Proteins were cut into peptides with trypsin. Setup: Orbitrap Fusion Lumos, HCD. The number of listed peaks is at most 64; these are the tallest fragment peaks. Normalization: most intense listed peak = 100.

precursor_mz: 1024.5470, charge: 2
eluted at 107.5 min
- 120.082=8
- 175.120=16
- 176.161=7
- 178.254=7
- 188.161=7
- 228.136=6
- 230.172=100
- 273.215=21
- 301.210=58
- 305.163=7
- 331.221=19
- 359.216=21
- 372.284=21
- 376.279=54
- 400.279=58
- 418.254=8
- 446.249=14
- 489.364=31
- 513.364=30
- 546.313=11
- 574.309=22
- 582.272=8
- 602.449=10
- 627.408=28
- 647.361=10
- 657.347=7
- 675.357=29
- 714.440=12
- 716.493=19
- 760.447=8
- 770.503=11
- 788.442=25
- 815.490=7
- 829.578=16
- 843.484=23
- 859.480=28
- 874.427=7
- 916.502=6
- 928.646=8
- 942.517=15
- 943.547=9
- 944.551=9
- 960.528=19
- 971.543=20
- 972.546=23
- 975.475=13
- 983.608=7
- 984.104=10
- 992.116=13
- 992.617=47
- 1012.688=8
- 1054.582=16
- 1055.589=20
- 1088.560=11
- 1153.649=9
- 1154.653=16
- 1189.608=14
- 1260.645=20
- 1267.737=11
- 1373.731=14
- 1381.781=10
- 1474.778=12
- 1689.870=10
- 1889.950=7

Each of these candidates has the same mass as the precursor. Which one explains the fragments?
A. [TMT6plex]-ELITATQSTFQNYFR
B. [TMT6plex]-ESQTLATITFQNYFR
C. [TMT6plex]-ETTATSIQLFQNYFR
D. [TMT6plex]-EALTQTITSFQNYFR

Choice B, [TMT6plex]-ESQTLATITFQNYFR. Matching the b and y ions to the spectrum gives 5 for A, 16 for B, 4 for C and 4 for D.

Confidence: firm, 99%
Peak identities: 120.082 imm. F, 175.120 y1, 230.172 intact tag, 305.163 y2-NH3, 331.221 a1, 359.216 b1, 418.254 a2, 446.249 b2, 546.313 a3, 574.309 b3, 582.272 y4-NH3, 647.361 a4, 657.347 b4-H2O, 675.357 b4, 760.447 a5, 788.442 b5, 859.480 b6, 874.427 y6, 942.517 b7-H2O, 960.528 b7, 975.475 y7, 1088.560 y8, 1189.608 y9, 1260.645 y10, 1373.731 y11, 1474.778 y12, 1689.870 y14
Looks chimeric with: [TMT6plex]-AVLNSEQM[Oxidation]VLNIIK[TMT6plex] (2+, m/z 1023.62): 376.279 y1, 400.279 b2, 489.364 y2, 513.364 b3, 602.449 y3, 627.408 b4, 714.440 b5, 716.493 y4, 829.578 y5, 843.484 b6, 928.646 y6, 971.543 b7